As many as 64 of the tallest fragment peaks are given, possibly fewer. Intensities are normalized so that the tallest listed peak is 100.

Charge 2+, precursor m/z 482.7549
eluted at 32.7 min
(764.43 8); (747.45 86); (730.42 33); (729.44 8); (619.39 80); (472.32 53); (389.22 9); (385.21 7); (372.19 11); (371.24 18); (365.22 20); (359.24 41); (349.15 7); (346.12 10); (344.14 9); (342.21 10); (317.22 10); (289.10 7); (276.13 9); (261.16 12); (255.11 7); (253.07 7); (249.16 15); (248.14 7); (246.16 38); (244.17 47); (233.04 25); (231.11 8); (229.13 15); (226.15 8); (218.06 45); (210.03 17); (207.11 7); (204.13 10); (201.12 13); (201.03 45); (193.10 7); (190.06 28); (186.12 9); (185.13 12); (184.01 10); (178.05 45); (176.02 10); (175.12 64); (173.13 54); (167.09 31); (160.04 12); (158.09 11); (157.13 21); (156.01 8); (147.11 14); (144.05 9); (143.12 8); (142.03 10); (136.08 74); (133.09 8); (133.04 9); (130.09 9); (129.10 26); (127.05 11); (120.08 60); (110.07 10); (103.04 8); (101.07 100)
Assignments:
175.12,y1 +R
246.16,y2 +A
359.24,y3 +L
472.32,y4 +L
619.39,y5 +F
747.45,y6 +Q
218.06,b2 +GC(cam)
346.12,b3 +Q
158.09,y1-NH3
229.13,y2-NH3
342.21,y3-NH3
730.42,y6-NH3
190.06,a2
389.22,int. QFL
101.07,imm(Q)
120.08,imm(F)
133.04,imm(C(cam))
Hits: {"GC(cam)QFLLAR": "99%"}
Calculated mass: 963.4960 Da
Error: -0.8 ppm
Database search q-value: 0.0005
Protein: VWFD domain-containing protein (BOX15_Mlig029998g6, A0A267EDJ7)
Taxon: Macrostomum lignano
Neutral mass: 963.495 Da
Order taken from the database: G1-C2

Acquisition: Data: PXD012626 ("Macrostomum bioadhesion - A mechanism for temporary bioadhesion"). In terms of species, the sample is from Macrostomum lignano. Recorded for this sample: strain: DV1; material: adhesive footprints. The peptides come from proteins digested with trypsin. Precursors were fragmented using HCD; instrument: Q Exactive.